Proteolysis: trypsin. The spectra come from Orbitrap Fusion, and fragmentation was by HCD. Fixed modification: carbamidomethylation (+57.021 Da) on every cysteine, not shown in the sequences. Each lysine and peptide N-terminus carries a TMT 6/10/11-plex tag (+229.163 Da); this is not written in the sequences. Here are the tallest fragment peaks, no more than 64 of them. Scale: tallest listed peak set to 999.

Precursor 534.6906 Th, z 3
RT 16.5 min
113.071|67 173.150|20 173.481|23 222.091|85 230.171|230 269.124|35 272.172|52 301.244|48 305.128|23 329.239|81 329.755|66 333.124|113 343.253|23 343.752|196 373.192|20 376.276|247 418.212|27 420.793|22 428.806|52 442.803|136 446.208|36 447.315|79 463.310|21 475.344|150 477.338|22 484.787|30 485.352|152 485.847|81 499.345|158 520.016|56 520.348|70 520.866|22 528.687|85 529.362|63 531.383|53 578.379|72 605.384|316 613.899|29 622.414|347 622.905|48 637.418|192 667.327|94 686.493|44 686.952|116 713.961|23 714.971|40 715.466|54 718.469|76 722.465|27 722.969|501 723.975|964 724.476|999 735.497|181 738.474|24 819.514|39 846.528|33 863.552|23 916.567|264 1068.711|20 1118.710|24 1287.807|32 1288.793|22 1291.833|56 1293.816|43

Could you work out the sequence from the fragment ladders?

The precursor ion (m/z 534.6906, charge 3+) has a neutral mass of 1601.050 Da.

We read the y series from the C-terminus, starting from water plus a proton (19.018):
y1 376.276: +357.258 = K(+229.16)
y2 447.315: +71.039 = A
y4 605.384: +158.069 = a gap that could be A + S, or G + T
y5 718.469: +113.085 = L/I
y6 819.514: +101.045 = T
y7 916.567: +97.053 = P
Last y ion to whole peptide (MH+): 685.49 = a gap that could be K(+229.16) + V, after taking off the terminal +229.16

Starting from a proton (1.007), the b series reads from the N-terminus:
b1 329.239: +328.232 = V with the terminal +229.16
b2 686.493: +357.254 = K(+229.16)
b? 1068.711: +382.218 = a stretch that the mass alone does not identify
Taking water and the last b ion from MH+ leaves 515.34 = a stretch that the mass alone does not identify

Given the precursor mass, the b ion at 1068.711 and the y ion at 605.384 break bonds that are 71.03 apart: A
Given the precursor mass, the b ion at 1068.711 and the y ion at 447.315 break bonds that are 87.04 apart: S

Peptide match VKPTIASAK; calc. mass 1601.048 Da. The steps do not tell L from I, so the letters chosen there are not shown by the ladders.

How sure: 99%
Ion assignments:
605.384,y4
916.567,y7
376.276,y1
230.171,whole tag
343.752,b2^2
637.418,y8^2
499.345,b5^2
442.803,b4^2
528.687,precursor-H2O^3
329.239,b1
447.315,y2
718.469,y5
578.379,b7^2
301.244,a1
686.493,b2
819.514,y6
613.899,b8^2
1068.711,b6